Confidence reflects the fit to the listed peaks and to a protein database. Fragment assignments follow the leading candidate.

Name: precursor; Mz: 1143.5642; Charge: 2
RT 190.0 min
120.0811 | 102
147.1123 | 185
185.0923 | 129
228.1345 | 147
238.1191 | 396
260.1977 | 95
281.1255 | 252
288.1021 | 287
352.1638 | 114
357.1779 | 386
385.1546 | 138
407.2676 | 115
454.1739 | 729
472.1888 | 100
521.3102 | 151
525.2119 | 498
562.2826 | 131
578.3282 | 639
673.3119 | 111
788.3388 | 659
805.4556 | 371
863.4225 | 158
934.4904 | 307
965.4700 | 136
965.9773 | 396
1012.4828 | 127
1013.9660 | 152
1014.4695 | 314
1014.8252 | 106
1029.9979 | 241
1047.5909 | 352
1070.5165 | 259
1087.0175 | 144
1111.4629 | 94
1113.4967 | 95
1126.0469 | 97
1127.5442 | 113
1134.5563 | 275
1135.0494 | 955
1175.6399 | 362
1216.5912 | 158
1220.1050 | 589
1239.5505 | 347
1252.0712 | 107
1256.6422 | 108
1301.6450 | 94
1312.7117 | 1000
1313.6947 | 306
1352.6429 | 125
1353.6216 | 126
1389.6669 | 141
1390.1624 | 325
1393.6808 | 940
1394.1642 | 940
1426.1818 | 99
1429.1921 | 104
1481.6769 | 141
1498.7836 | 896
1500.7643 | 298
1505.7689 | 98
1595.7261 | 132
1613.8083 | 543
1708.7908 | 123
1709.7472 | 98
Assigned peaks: 147.1123 is y1, 260.1977 is y2, 407.2676 is y3, 521.3102 is y4, 578.3282 is y5, 805.4556 is y7, 934.4904 is y8, 1047.5909 is y9, 1175.6399 is y10, 1312.7117 is y11, 1498.7836 is y12, 1613.8083 is y13, 965.4700 is y16++, 1029.9979 is y17++, 1087.0175 is y18++, 228.1345 is b2, 357.1779 is b3, 673.3119 is b6, 788.3388 is b7, 1111.4629 is b9, 1239.5505 is b10, 1352.6429 is b11, 1481.6769 is b12, 1595.7261 is b13, 1708.7908 is b14, 1013.9660 is b17++, 1070.5165 is b18++, 1134.5563 is precursor-H2O++, 1135.0494 is precursor-NH3++, 120.0811 is imm. F, 1014.4695 is b17++ iso1
Best match: INESTQN[Deamidated]WHQLENIGNFIK
Match probability: 99%
Could also be: none
Modifications: deamidation on N7; Molecular formula: C101H152N28O33; Theoretical neutral mass: 2285.1077 Da; Source protein: Calponin-1 (CNN1, P51911); Residues: 75-93; Organism: Homo sapiens; Measured neutral mass: 2285.114 Da; Stretches of unproven order: S4-Q6

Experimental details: Derived from Homo sapiens. The sample: material: FFPE prostate tissue; extract: whole cell protein extract; method: super-SILAC spike-in, SAX fractionation, Q Exactive. Enzyme used for proteolysis: trypsin. These are HCD spectra.